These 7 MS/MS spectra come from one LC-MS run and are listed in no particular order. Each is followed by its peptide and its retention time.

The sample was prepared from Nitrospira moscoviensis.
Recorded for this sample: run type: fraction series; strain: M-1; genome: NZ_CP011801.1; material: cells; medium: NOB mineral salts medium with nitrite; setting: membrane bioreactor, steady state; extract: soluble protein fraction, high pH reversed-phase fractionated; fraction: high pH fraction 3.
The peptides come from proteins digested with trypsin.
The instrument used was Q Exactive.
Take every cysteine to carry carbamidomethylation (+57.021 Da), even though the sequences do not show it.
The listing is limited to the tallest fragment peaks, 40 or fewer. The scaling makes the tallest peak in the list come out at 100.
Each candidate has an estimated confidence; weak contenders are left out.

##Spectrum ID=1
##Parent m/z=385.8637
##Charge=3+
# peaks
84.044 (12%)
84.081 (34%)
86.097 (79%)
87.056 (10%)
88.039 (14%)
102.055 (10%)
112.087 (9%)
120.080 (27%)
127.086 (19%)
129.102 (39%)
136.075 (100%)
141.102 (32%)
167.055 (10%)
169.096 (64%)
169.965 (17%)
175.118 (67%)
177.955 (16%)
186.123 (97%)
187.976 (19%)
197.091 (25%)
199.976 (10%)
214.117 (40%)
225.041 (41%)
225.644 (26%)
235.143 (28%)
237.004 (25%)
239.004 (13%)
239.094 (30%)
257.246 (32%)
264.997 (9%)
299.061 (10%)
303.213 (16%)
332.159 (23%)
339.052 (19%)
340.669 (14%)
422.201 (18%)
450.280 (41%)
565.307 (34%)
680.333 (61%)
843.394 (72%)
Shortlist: {"VNVYDDFKR": "high, 99%"}
Fragment ions: 84.081 (imm. K-NH3); 87.056 (imm. N); 88.039 (imm. D); 112.087 (imm. R-NH3); 120.080 (imm. F); 136.075 (imm. Y); 175.118 (y1); 186.123 (a2); 197.091 (b2-NH3); 214.117 (b2); 225.644 (y3^2); 303.213 (y2); 332.159 (y5-NH3^2); 340.669 (y5^2); 422.201 (y6^2); 450.280 (y3); 565.307 (y4); 680.333 (y5); 843.394 (y6)
RT: 34.8 min

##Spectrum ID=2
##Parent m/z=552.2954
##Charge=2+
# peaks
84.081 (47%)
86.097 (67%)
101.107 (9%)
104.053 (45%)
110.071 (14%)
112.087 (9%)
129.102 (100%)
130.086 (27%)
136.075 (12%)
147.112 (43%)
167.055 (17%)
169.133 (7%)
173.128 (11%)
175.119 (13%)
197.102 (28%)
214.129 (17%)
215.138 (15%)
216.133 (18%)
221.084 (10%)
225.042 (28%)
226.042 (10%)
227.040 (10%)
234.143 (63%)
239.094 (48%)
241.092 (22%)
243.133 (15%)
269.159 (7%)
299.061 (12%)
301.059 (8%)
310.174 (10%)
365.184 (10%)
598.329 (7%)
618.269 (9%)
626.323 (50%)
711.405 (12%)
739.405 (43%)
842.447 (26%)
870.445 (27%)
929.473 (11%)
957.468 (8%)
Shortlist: {"GRPVSELMSK": "high, 99%"}
Fragment ions: 84.081 (imm. K-NH3); 86.097 (imm. L/I); 101.107 (imm. K); 104.053 (imm. M); 112.087 (imm. R-NH3); 129.102 (y1-H2O); 130.086 (y1-NH3); 147.112 (y1); 197.102 (b2-NH3); 214.129 (b2); 215.138 (internal EL-CO); 216.133 (y2-H2O); 234.143 (y2); 243.133 (internal EL); 365.184 (y3); 598.329 (a6); 626.323 (b6); 739.405 (b7); 842.447 (a8); 870.445 (b8); 957.468 (b9)
RT: 19.9 min

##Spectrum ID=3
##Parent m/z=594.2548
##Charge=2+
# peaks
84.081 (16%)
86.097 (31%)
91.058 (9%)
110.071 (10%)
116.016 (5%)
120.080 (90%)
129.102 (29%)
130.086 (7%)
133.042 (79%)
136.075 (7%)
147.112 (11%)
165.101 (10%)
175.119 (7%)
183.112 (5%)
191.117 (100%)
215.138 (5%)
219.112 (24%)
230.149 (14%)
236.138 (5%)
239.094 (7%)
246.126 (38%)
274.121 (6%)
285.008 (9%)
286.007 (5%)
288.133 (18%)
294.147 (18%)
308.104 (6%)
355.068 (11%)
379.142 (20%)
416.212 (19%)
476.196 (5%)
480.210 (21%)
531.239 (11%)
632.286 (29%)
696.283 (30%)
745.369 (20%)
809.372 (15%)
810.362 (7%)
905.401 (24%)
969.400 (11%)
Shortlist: {"AFCLTDGEM(ox)K": "high, 99%"}
Fragment ions: 84.081 (imm. K-NH3); 86.097 (imm. L/I); 120.080 (imm. F); 129.102 (y1-H2O); 130.086 (y1-NH3); 133.042 (imm. C(cam)); 147.112 (y1); 191.117 (a2); 215.138 (internal LT); 219.112 (b2); 230.149 (y2-CH4SO); 246.126 (internal CL-CO); 274.121 (internal CL); 294.147 (y2); 308.104 (internal FC); 379.142 (b3); 416.212 (y4-CH4SO); 476.196 (y8-H2O^2); 480.210 (y4); 531.239 (y5-CH4SO); 632.286 (y6-CH4SO); 696.283 (y6); 745.369 (y7-CH4SO); 809.372 (y7); 905.401 (y8-CH4SO); 969.400 (y8)
RT: 35.4 min

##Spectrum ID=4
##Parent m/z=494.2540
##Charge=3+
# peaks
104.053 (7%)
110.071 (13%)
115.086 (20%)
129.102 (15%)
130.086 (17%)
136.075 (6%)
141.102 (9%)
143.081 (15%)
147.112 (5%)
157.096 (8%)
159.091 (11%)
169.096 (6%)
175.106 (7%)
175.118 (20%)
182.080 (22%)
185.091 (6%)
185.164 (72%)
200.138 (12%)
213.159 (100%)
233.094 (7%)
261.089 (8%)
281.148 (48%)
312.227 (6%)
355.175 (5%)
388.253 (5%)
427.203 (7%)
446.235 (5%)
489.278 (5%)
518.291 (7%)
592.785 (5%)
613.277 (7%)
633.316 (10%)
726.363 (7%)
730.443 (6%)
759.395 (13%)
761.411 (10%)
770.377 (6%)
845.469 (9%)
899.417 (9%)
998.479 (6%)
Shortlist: {"KPAWVEHDLTER": "high, 99%"}
Fragment ions: 110.071 (imm. H); 159.091 (imm. W); 175.118 (y1); 518.291 (y4); 592.785 (y9^2); 633.316 (y5); 770.377 (y6); 899.417 (y7); 998.479 (y8)
RT: 31.4 min

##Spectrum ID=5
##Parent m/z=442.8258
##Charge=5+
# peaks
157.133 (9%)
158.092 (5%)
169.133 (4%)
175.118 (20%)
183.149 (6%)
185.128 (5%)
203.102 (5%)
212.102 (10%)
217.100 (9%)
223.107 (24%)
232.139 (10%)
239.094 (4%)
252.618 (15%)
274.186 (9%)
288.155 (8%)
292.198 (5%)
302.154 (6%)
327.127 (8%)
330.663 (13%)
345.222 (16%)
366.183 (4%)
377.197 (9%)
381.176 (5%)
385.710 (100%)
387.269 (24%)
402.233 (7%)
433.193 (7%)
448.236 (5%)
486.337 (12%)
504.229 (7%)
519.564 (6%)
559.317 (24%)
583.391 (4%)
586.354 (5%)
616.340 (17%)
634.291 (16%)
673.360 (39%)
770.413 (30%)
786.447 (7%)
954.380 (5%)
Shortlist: {"HASHAVGAGSADGHSVDAPVLVR": "high, 99%"}
Fragment ions: 158.092 (y1-NH3); 175.118 (y1); 217.100 (b4^2); 252.618 (b5^2); 274.186 (y2); 292.198 (y5^2); 302.154 (b6^2); 330.663 (b7^2); 366.183 (b8^2); 387.269 (y3); 433.193 (b4); 486.337 (y4); 504.229 (b5); 519.564 (b17^3); 583.391 (y5)
Another precursor seems to contribute: IPNDVLGR, charge 2, m/z 442.25; its peaks: 232.139 (y2); 345.222 (y3); 559.317 (y5); 673.360 (y6); 770.413 (y7)
RT: 31.7 min

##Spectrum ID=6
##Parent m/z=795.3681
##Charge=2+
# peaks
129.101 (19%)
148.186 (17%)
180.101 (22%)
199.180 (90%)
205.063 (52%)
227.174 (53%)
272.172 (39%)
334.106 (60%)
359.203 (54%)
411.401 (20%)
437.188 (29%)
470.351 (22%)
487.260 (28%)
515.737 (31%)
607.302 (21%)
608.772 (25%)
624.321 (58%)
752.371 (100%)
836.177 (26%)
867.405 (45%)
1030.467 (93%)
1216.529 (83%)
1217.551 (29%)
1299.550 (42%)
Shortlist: {"IIM(ox)GEYDGAHQSPR": "high, 99%"}
Fragment ions: 199.180 (a2); 205.063 (internal M(ox)G); 227.174 (b2); 272.172 (y2); 334.106 (internal M(ox)GE); 359.203 (y3); 487.260 (y4); 515.737 (y9^2); 608.772 (y11^2); 624.321 (y5); 752.371 (y7); 867.405 (y8); 1030.467 (y9); 1216.529 (y11)
RT: 23.2 min

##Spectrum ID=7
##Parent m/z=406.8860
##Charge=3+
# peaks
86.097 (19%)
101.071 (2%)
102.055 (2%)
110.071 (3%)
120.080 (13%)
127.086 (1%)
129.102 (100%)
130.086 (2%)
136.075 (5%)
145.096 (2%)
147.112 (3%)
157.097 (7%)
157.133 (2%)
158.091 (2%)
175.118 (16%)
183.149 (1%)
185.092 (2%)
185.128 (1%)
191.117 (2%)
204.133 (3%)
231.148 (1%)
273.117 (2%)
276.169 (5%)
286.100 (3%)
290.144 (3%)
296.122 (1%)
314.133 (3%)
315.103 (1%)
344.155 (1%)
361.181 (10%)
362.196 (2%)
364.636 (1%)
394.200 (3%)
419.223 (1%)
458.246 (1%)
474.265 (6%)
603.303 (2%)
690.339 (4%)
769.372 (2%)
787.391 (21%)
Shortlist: {"GVFKPSELADR": "high, 99%"}
Fragment ions: 86.097 (imm. L/I); 102.055 (imm. E); 120.080 (imm. F); 129.102 (a2); 157.097 (b2); 157.133 (internal LA-CO); 158.091 (y1-NH3); 175.118 (y1); 185.092 (internal PS); 185.128 (internal LA); 273.117 (y2-NH3); 276.169 (a3); 290.144 (y2); 296.122 (internal PSE-H2O); 314.133 (internal PSE); 344.155 (y3-NH3); 361.181 (y3); 394.200 (y7^2); 458.246 (y8^2); 474.265 (y4); 603.303 (y5); 690.339 (y6); 787.391 (y7)
RT: 34.7 min